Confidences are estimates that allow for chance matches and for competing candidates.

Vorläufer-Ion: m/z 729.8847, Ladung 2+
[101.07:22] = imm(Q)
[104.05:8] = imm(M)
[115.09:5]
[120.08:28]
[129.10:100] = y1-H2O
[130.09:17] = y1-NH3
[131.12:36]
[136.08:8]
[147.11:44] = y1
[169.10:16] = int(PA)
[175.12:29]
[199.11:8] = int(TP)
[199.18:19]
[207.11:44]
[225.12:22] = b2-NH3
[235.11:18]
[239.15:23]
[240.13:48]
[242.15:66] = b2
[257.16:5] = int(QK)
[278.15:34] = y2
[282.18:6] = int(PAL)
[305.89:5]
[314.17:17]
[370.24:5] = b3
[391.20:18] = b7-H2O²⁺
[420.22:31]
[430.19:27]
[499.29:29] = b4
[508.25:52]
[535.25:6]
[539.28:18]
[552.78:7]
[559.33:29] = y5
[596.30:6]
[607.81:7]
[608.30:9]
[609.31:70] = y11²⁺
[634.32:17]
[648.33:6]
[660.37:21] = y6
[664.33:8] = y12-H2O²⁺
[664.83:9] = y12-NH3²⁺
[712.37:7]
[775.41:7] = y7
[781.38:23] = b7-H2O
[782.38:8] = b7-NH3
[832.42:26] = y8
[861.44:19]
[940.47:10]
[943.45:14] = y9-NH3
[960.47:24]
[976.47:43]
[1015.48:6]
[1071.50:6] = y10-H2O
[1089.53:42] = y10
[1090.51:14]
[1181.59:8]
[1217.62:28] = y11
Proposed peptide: LQKEQGDTPALMK
Reliability: 99%
Not ruled out: n/a
Elemental formula: C62H107N17O21S
Share of listed intensity explained: 54%
Bonds covered: 9 of 12
Residues the ladder does not order: L1-Q2, P9-L11

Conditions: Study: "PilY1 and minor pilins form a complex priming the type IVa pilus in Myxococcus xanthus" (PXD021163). The sample derives from Myxococcus xanthus DK 1622. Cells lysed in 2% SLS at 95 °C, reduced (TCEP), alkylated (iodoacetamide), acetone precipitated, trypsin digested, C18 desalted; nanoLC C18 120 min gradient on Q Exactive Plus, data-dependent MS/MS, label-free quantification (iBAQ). Sample conditions: strain: DK1622 derivative. Cleavage enzyme: trypsin.